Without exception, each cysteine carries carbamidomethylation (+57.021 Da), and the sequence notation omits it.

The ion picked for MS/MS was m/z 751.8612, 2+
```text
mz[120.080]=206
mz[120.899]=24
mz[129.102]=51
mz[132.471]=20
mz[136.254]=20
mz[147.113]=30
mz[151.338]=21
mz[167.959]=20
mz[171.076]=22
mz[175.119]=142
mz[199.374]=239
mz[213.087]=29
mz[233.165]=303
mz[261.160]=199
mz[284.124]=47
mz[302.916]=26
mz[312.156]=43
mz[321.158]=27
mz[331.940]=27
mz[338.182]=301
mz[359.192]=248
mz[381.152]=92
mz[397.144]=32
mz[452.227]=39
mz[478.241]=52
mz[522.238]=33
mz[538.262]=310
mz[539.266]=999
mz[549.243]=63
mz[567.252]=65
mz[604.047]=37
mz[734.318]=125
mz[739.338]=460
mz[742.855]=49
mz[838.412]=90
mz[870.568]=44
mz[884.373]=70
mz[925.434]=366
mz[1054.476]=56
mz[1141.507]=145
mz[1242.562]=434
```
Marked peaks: 147.113 [y(1) +K] | 359.192 [y(3) +PD] | 739.338 [y(7)] | 838.412 [y(8) +V] | 925.434 [y(9) +S] | 1054.476 [y(10) +E] | 1141.507 [y(11) +S] | 1242.562 [y(12) +T] | 261.160 [b(2) +IF] | 129.102 [y(1)-H2O] | 478.241 [y(4)-H2O] | 233.165 [a(2)] | 742.855 [parent-H2O++] | 213.087 [internal PD] | 381.152 [internal GEGH] | 120.080 [F immonium]
Peptide: IFTSESVGEGHPDK
Posterior probability: 0.50
Alternative assignments: LFTSESVGEGHPDK (confidence 0.50)
The I/L forms fit the peaks equally well.

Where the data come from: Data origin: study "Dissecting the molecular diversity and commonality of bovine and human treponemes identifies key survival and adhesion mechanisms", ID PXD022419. The sample: organism: Treponema phagedenis; material: cell pellet. The proteins had been digested by trypsin. Tandem mass spectra were obtained on Q Exactive.